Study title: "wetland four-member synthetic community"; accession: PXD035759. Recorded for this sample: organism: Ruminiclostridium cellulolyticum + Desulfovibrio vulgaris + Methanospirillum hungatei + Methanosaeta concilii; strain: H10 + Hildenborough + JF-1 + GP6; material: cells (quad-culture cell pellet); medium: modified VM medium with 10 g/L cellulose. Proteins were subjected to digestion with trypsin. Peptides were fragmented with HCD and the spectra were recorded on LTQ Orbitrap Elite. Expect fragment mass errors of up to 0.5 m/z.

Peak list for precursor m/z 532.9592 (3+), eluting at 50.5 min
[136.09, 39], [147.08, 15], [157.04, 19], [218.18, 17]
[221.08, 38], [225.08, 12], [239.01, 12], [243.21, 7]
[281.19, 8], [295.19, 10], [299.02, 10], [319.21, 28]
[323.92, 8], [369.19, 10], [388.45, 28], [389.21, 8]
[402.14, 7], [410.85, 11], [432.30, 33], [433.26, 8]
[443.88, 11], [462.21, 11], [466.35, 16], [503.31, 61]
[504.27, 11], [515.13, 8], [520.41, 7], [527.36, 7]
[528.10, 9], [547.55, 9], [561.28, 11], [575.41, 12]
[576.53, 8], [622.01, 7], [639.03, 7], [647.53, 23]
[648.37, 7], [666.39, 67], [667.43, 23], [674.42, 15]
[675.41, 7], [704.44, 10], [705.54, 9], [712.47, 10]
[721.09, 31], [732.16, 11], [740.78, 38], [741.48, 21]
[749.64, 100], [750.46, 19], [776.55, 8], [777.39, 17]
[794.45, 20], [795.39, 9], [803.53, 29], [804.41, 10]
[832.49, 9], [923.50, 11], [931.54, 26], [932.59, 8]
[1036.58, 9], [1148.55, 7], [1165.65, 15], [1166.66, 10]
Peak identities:
147.08  y1+ +K
218.18  y2+ +A
319.21  y3+ +T
503.31  y5+ +AL
666.39  y6+ +Y
794.45  y7+ +Q
923.50  y8+ +E
462.21  y8++
1036.58  y9+ +L
647.53  y11++ +KE
721.09  y12++ +F
749.64  y13++ +G
157.04  b2+ +VG
561.28  b5+ +FKE
281.19  b5++
674.42  b6+ +L
803.53  b7+ +E
402.14  b7++
931.54  b8+ +Q
466.35  b8++
777.39  y7-NH3+
432.30  y4+ or b4+
1165.65  y10+ or b10+
527.36  precursor-H2O+++
136.09  imm(Y)
504.27  y5+ isotope
667.43  y6+ isotope
675.41  b6+ isotope
795.39  y7+ isotope
804.41  b7+ isotope
932.59  b8+ isotope
Best match: VGFKELEQYALTAK (0.99)
Elemental formula: C74H117N17O22 | Calculated monoisotopic mass: 1595.8559 Da | Error: -0.1 ppm | Bond coverage: 11 of 13 | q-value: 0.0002 | Protein's organism: Ruminiclostridium cellulolyticum | Neutral mass: 1595.856 Da